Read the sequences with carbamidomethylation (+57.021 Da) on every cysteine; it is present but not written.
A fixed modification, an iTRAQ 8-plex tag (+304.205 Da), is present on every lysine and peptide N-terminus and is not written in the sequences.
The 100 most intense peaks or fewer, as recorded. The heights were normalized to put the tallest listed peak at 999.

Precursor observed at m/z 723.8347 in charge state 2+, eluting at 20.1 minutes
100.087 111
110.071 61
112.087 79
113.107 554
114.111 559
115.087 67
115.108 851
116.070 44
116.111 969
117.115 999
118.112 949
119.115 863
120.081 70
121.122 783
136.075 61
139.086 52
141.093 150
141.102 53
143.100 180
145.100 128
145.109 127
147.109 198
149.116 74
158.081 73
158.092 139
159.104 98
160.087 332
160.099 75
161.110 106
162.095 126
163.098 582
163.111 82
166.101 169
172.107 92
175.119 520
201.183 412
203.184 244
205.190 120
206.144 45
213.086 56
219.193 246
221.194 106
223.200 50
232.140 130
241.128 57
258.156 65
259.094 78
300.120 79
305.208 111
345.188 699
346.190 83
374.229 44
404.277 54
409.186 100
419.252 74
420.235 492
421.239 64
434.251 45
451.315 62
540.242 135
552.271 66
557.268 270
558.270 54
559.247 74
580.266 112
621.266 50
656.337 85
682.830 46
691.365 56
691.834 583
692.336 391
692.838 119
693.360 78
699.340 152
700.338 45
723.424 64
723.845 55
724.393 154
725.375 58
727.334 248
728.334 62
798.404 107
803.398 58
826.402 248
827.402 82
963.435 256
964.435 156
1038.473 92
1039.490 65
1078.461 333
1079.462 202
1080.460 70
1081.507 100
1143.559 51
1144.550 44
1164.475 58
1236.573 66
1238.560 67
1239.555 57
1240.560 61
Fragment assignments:
117.115 tag reporter
116.111 tag reporter
118.112 tag reporter
119.115 tag reporter
115.108 tag reporter
121.122 tag reporter
345.188 y3-CH4SO+
691.834 parent-CH4SO++
114.111 tag reporter
113.107 tag reporter
175.119 y1+
420.235 b1+
692.336 parent-CH4SO++ iso1
557.268 y5-CH4SO+
963.435 y8-CH4SO+
727.334 b3+
826.402 b4+
964.435 y8-CH4SO+ iso1
699.340 a3+
158.092 y1-NH3+
692.838 parent-CH4SO++ iso2
580.266 b2+
798.404 a4+
409.186 y3+
1038.473 b6+
656.337 y6-CH4SO+
346.190 y3-CH4SO+ iso1
827.402 b4+ iso1
112.087 immonium R-NH3
552.271 a2+
258.156 y2-CH4SO+
421.239 b1+ iso1
728.334 b3+ iso1
803.398 y7-CH4SO+
558.270 y5-CH4SO+ iso1
621.266 y5+
700.338 a3+ iso1
Proposed peptides:
1. DCFVPDSM(+15.99)R | 0.99
PTMs: oxidation on M8; Chemical formula: C53[13C]7H95N16[15N]O20S2; Mass error: -2.6 ppm; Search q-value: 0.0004; Protein's organism: Microcystis aeruginosa; Observed mass: 1445.655 Da; Residues the ladder does not order: P5-D6, S7-M8

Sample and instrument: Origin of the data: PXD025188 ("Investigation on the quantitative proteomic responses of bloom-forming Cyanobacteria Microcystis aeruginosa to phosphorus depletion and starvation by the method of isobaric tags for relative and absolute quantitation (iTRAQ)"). Sample species: Microcystis aeruginosa. Sample details: strain: FACHB-905; material: cells; medium: BG-11 with varied phosphorus; time: 7 days; mixed conditions: phosphorus 5.4 mg/L (2 replicates), 0.054 mg/L (3 replicates), 0 mg/L (3 replicates); fraction: SCX fraction 5. Cleaved with trypsin. The measurements used Q Exactive HF as the mass spectrometer and HCD for fragmentation.